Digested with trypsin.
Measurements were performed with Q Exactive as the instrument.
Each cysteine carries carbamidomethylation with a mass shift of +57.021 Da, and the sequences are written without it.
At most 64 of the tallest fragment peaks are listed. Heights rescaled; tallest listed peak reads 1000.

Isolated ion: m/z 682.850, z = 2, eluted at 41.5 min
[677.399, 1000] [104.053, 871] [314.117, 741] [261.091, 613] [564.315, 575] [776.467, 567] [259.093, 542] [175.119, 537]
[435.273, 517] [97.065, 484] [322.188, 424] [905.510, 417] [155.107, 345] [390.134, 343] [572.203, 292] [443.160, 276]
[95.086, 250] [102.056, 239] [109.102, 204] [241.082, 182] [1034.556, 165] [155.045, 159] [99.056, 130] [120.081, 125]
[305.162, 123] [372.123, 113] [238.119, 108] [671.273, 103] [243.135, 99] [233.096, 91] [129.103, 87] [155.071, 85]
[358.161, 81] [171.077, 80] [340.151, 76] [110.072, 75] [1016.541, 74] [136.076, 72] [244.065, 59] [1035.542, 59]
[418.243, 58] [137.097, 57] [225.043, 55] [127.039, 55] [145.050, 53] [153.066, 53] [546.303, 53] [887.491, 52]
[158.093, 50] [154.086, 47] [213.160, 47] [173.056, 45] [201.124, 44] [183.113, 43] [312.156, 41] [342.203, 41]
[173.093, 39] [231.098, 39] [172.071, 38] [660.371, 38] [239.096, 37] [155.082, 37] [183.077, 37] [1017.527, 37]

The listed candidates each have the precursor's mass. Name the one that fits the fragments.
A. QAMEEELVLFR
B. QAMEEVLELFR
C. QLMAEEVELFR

B. b and y ions that find a matching peak: 6 for A, 8 for B and 4 for C.

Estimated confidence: 0.99
Fragment matches:
102.06,immonium E
104.05,immonium M
120.08,immonium F
158.09,y1-NH3
175.12,y1
183.08,b2-NH3
213.16,internal-VL
231.10,internal-EE-CO
233.10,internal-ME-CO
241.08,internal-EE-H2O
243.14,internal-LE
259.09,internal-EE
261.09,internal-ME
305.16,y2-NH3
314.12,b3-NH3
322.19,y2
340.15,internal-EEV-H2O
342.20,internal-EVL
358.16,internal-EEV
372.12,internal-MEE-H2O
390.13,internal-MEE
418.24,y3-NH3
435.27,y3
443.16,b4-NH3
546.30,y4-H2O
564.32,y4
572.20,b5-NH3
660.37,y5-NH3
671.27,b6-NH3
677.40,y5
776.47,y6
905.51,y7
1016.54,y8-H2O
1017.53,y8-NH3
1034.56,y8